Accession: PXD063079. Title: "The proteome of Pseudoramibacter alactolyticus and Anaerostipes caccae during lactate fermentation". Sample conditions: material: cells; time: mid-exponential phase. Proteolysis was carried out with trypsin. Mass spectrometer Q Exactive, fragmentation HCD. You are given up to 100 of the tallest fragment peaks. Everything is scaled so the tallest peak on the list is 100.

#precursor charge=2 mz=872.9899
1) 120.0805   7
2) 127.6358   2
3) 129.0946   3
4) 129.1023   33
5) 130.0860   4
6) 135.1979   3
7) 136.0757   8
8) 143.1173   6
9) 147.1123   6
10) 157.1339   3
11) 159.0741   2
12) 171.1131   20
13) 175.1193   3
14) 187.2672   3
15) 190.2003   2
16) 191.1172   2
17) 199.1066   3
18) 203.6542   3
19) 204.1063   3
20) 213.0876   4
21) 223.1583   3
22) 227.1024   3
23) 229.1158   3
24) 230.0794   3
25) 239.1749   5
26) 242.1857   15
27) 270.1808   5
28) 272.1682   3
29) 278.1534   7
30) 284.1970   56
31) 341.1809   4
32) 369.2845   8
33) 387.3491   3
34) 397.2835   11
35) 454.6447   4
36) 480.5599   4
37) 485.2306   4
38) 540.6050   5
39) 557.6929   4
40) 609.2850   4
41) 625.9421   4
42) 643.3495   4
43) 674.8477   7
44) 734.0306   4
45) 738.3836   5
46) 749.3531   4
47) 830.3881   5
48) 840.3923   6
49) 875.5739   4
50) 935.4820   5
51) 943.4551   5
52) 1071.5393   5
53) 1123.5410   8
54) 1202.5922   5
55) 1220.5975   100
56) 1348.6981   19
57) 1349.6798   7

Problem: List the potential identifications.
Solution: VALLKPFQVNDELMK
Match probability: 0.99

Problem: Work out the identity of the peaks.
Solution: immonium F at 120.0805; y1-H2O at 129.1023; y1-NH3 at 130.0860; a2 at 143.1173; y1 at 147.1123; b2 at 171.1131; internal-ND at 230.0794; internal-LK at 242.1857; y2 at 278.1534; b3 at 284.1970; a4 at 369.2845; b4 at 397.2835; y11^2+ at 674.8477; y6 at 749.3531; y9 at 1123.5410; y10-H2O at 1202.5922; y10 at 1220.5975; y11 at 1348.6981

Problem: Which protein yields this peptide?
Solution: Ornithine carbamoyltransferase (argF, B0M9C8, Anaerostipes caccae), residues 243 to 257.

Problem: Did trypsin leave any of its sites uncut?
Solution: No missed cleavages.

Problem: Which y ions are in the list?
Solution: y1, y2, y6, y9, y10 and y11.